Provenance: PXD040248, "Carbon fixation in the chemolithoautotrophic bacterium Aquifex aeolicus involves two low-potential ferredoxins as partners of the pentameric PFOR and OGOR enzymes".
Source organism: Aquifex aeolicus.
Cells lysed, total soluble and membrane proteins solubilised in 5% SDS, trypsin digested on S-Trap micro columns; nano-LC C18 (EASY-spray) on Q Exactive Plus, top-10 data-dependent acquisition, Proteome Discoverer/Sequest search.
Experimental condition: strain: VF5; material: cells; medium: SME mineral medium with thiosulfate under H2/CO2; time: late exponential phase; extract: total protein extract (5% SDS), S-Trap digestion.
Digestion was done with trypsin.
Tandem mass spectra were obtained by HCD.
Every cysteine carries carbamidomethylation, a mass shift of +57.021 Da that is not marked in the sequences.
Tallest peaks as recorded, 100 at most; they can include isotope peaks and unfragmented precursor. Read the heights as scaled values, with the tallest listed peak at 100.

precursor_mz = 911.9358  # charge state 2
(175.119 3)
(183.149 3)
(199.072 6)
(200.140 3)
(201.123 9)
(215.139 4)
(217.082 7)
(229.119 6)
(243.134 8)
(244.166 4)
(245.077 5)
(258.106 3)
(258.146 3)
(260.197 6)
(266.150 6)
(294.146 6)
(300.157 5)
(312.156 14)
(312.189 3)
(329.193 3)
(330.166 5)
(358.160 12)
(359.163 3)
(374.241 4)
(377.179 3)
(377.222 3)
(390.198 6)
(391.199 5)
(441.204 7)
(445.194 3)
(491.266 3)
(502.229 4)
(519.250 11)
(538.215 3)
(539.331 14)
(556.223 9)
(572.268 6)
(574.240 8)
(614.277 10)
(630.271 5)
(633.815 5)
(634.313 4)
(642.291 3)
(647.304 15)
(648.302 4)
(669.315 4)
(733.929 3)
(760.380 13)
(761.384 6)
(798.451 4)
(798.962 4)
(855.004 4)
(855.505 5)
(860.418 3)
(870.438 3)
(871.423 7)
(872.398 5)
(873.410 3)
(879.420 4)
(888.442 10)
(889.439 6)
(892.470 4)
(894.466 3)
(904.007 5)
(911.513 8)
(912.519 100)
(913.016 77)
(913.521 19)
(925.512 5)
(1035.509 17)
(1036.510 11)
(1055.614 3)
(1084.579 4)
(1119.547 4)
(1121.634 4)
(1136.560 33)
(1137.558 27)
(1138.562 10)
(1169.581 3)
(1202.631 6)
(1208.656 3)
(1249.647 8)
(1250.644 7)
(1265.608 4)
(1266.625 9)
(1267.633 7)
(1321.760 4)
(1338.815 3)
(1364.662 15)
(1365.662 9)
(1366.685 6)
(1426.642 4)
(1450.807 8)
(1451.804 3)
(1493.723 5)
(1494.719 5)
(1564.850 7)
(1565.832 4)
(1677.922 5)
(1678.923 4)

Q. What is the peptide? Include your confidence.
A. ESLEDITFQIQENEK
How sure: 99%
Could also be: nothing close

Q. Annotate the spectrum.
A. 1136.56 y_9, 1137.56 y_9+i, 1035.51 y_8, 647.30 y_5, 1364.66 y_11, 312.16 b_3-H2O, 760.38 y_6, 358.16 int(LED), 1036.51 y_8+i, 519.25 y_4, 1138.56 y_9+2i, 888.44 y_7, 1365.66 y_11+i, 201.12 int(SL), 556.22 b_5-H2O, 243.13 int(LE), 574.24 b_5, 1249.65 y_10, 217.08 b_2, 441.20 b_4-H2O, 1250.64 y_10+i, 871.42 y_7-NH3, 889.44 y_7+i, 229.12 int(DI), 199.07 b_2-H2O, 390.20 y_3, 761.38 y_6+i, 1493.72 y_12, 245.08 int(ED), 630.27 y_5-NH3, 330.17 b_3, 1494.72 y_12+i, 648.30 y_5+i, 1119.55 y_9-NH3, 215.14 int(IT), 669.32 b_6-H2O, 258.15 y_2-H2O, 870.44 y_7-H2O, 445.19 int(SLED), 359.16 int(LED)+i

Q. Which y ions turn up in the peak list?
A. y3, y4, y5, y6, y7, y8, y9, y10, y11 and y12.